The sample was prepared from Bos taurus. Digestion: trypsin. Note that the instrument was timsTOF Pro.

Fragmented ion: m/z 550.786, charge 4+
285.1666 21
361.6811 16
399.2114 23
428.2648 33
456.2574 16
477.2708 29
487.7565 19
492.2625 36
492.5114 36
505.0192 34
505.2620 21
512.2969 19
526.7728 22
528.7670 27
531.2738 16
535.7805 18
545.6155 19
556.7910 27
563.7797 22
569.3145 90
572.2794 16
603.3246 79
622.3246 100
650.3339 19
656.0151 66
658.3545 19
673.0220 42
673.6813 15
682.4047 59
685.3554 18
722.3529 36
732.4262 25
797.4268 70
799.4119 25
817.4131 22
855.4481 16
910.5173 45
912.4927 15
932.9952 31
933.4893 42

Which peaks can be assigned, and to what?
y5++ 285.1666, y3 399.2114, y18++++ 492.2625, y18++++ isotope 492.5114, y4 512.2969, b11-H2O++ 535.7805, y9++ 556.7910, y5 569.3145, y16+++ 603.3246, y17+++ 622.3246, y18+++ 656.0151, y6 682.4047, y7 797.4268, y8 910.5173, y17++ 932.9952, y17++ isotope 933.4893

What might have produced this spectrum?
1. FSTGGSNRPAIW(+15.99)IDLGIHSR (prob. 0.85)
2. another sequence or form (prob. 0.15)